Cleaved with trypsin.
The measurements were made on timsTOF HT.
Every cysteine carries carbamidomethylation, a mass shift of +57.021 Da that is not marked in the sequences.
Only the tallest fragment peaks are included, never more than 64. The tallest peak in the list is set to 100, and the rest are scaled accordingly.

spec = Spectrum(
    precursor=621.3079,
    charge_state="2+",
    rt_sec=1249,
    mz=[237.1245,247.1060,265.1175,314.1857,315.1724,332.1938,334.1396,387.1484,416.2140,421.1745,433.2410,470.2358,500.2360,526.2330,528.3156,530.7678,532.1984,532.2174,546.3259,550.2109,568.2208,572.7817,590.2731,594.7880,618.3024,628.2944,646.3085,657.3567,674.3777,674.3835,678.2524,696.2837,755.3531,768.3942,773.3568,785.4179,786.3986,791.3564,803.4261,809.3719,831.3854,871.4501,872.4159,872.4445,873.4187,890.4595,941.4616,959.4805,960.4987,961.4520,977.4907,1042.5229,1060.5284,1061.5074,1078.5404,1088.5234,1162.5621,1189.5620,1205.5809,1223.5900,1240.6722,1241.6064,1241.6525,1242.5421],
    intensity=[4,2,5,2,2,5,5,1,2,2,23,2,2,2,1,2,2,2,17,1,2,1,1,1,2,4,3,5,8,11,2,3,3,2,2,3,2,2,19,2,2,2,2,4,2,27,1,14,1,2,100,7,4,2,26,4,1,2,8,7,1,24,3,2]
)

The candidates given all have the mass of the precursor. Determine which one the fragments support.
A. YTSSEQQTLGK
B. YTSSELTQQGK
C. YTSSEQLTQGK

Choice C, YTSSEQLTQGK.

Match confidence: 0.99
Ions assigned:
a2+: 237.1245
b2-H2O+: 247.1060
b2+: 265.1175
y3+: 332.1938
b3-H2O+: 334.1396
y4-NH3+: 416.2140
b4-H2O+: 421.1745
y4+: 433.2410
y5-H2O+: 528.3156
y10-H2O++: 530.7678
y5+: 546.3259
b5-H2O+: 550.2109
b5+: 568.2208
y6-NH3+: 657.3567
y6+: 674.3835
b6+: 696.2837
y7-H2O+: 785.4179
y7-NH3+: 786.3986
b7-H2O+: 791.3564
y7+: 803.4261
b7+: 809.3719
y8-H2O+: 872.4445
y8+: 890.4595
y9-H2O+: 959.4805
y9+: 977.4907
y10-H2O+: 1060.5284
y10-NH3+: 1061.5074
y10+: 1078.5404
precursor+: 1241.6064